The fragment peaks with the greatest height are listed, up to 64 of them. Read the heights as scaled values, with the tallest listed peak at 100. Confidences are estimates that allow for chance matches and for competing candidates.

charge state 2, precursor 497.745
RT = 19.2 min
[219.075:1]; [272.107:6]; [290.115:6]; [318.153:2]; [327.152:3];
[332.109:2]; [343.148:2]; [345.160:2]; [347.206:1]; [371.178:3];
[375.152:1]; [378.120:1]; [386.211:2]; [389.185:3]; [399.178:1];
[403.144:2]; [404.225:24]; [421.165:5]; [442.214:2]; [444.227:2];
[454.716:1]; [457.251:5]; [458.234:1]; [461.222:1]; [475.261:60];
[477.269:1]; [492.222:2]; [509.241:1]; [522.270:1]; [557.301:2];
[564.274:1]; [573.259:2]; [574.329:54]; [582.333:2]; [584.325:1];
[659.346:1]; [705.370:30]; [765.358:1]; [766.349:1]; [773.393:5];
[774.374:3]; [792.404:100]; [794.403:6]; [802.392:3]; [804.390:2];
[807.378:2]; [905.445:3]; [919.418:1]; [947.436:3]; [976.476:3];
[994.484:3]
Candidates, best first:
1. AMSMVAGTAR (0.99)
Elemental formula: C39H71N13O13S2
Calculated monoisotopic mass: 993.4736 Da
Intensity explained: 81%
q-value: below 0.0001
Source protein: Large ribosomal subunit protein uL11 (rplK, A5FIK2)
Position in protein: 124-133
Order not shown by the fragments: A1-M2, T8-R10
Peak identities:
| m/z | ion |
|---|---|
| 272.107 | b3-H2O |
| 290.115 | b3 |
| 347.206 | y3 |
| 386.211 | y4-H2O |
| 389.185 | SMVA internal |
| 403.144 | b4-H2O |
| 404.225 | y4 |
| 457.251 | y5-H2O |
| 458.234 | y5-NH3 |
| 475.261 | y5 |
| 557.301 | y6-NH3 |
| 573.259 | b6-H2O |
| 574.329 | y6 |
| 705.370 | y7 |
| 792.404 | y8 |
| 994.484 | prec |

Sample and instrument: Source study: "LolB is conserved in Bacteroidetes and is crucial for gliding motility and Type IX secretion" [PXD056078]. The sample comes from Flavobacterium johnsoniae. Proteins were proteolysed with trypsin. Instrument of acquisition: timsTOF Pro.